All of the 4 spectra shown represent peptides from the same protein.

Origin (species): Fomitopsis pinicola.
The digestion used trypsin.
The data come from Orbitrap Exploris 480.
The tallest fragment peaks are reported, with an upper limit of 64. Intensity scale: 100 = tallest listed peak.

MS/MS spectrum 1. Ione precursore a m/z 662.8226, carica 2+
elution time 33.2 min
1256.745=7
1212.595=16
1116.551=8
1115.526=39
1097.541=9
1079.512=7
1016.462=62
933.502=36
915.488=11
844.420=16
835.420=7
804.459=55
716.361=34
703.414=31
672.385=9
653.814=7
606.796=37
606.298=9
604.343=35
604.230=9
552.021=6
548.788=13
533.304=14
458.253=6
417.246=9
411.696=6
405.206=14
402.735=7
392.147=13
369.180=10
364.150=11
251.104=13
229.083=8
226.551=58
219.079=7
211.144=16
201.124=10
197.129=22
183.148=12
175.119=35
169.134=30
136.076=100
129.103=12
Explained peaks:
y1+ +R	175.119
y3+ +TE	405.206
y4+ +K	533.304
y5+ +A	604.343
y6+ +V	703.414
y7+ +T	804.459
y7++	402.735
y8+ +E	933.502
y9++ +Y	548.788
y10++ +D	606.298
b2+ +(+42.01)-AD	229.083
b3+ +Y	392.147
y8-H2O+	915.488
y8-H2O++	458.253
b5-H2O+	604.230
a3+	364.150
p-H2O++	653.814
int TV	201.124
immonium Y	136.076
What it could be:
#1 (+42.01)-ADYETVAKTER (99%)
Likely also present: IPVGDQPSDIER (2+), giving b2+ 211.144, y3+ 417.246, y6+ 716.361, y7+ 844.420, y9+ 1016.462, y11+ 1212.595

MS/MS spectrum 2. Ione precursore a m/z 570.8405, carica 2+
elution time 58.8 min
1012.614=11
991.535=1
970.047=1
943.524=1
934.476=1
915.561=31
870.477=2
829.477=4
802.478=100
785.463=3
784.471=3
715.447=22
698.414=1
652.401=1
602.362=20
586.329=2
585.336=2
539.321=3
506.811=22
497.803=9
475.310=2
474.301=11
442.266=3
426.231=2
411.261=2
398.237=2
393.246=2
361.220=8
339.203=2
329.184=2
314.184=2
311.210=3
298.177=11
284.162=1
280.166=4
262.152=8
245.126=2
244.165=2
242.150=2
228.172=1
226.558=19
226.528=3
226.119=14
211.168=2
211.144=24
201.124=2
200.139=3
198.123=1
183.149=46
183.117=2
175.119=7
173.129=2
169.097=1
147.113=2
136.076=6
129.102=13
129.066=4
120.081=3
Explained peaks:
y1+ +R	175.119
y2+ +S	262.152
y3+ +V	361.220
y4+ +I	474.301
y5+ +Q	602.362
y6+ +L	715.447
y7+ +S	802.478
y8+ +L	915.561
y9+ +P	1012.614
y9++	506.811
b2+ +GA	129.066
b3+ +P	226.119
b4+ +L	339.203
b5+ +S	426.231
b6+ +L	539.321
y2-NH3+	245.126
y5-NH3+	585.336
y6-NH3+	698.414
y7-H2O+	784.471
y9-H2O++	497.803
a3+	198.123
a4+	311.210
a5+	398.237
int AP	169.097
int LS-CO	173.129
int PL-CO	183.149
int LS	201.124
int PL	211.144
int LQ	242.150
int PLS-H2O	280.166
int PLS	298.177
int SLQ	329.184
int PLSL	411.261
int LSLQ	442.266
int PLSLQI	652.401
What it could be:
#1 GAPLSLQIVSR (99%)

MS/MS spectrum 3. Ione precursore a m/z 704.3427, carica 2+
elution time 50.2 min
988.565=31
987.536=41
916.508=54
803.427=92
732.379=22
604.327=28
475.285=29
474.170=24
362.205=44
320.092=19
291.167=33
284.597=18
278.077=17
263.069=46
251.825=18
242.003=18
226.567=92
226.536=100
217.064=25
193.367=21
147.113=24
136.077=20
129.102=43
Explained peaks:
y1+ +K	147.113
y3+ +SG	291.167
y4+ +A	362.205
y5+ +I	475.285
y6+ +E	604.327
y7+ +Q	732.379
y8+ +A	803.427
y9+ +L	916.508
y10+ +A	987.536
b2+ +M(+15.99)D	263.069
b3+ +G	320.092
y1-H2O+	129.102
b5-H2O+	474.170
What it could be:
#1 M(+15.99)DGTALAQEIASGK (99%)

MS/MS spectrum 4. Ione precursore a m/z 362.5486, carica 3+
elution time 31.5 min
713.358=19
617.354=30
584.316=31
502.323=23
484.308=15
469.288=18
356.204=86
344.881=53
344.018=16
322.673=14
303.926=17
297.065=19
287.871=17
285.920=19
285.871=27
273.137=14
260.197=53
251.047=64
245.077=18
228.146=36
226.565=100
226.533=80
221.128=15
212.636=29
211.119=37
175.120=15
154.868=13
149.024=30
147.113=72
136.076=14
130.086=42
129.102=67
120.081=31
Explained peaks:
y1+ +K	147.113
y2+ +L	260.197
y4+ +EI	502.323
y5+ +D	617.354
b2+ +AR	228.146
b3+ +Q	356.204
b4+ +L	469.288
b5+ +D	584.316
b6+ +E	713.358
y1-H2O+	129.102
y1-NH3+	130.086
b2-NH3+	211.119
int DE	245.077
What it could be:
#1 ARQLDEILK (99%)

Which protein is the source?
amidase (FOMPIDRAFT_130741, S8EQX9, Fomitopsis schrenkii).

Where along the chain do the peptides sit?
ADYETVAKTER (2-12), MDGTALAQEIASGK (57-70), ARQLDEILK (106-114), GAPLSLQIVSR (507-517).

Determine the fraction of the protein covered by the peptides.
8% (45 of 539 residues).